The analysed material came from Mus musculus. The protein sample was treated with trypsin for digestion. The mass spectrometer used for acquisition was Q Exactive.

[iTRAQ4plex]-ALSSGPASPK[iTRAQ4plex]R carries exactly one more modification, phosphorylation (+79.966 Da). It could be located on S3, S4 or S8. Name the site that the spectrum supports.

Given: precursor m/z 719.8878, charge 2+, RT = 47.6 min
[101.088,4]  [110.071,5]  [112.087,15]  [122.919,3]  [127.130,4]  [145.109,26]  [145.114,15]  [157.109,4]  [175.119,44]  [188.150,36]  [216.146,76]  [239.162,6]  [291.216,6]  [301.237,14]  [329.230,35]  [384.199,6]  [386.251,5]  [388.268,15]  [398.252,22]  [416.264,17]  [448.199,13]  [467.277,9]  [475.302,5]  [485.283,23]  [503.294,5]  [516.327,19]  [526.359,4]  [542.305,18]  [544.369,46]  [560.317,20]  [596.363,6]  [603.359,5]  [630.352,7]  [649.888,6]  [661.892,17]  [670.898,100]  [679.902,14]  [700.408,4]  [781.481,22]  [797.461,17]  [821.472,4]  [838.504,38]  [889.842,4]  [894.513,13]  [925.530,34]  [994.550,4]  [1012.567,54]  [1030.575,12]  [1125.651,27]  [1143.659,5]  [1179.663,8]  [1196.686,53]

S8 bears the modification, and the peptide is [iTRAQ4plex]-ALSSGPAS[Phospho]PK[iTRAQ4plex]R. The site that agrees with b(4) at 503.294 and b(5) at 560.317 is S8 and not S4. The ions b(3) at 416.264, b(4) at 503.294 and b(5) at 560.317 fit S8 and not S3.

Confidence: 0.99
Identified fragments: y(1) at 175.119, y(3) at 544.369, b(1) at 216.146, b(2) at 329.230, b(3) at 416.264, b(4) at 503.294, b(5) at 560.317, y(1)-H2O at 157.109, y(3)-H2O at 526.359, y(6)-H3PO4 at 781.481, y(7)-H3PO4 at 838.504, y(8)-H3PO4 at 925.530, y(9)-H3PO4 at 1012.567, y(10)-H3PO4 at 1125.651, b(3)-H2O at 398.252, b(4)-H2O at 485.283, b(5)-H2O at 542.305, a(1) at 188.150, a(2) at 301.237, a(3) at 388.268, a(4) at 475.302, prec-H3PO4++ at 670.898, immonium R-NH3 at 112.087, whole tag at 145.109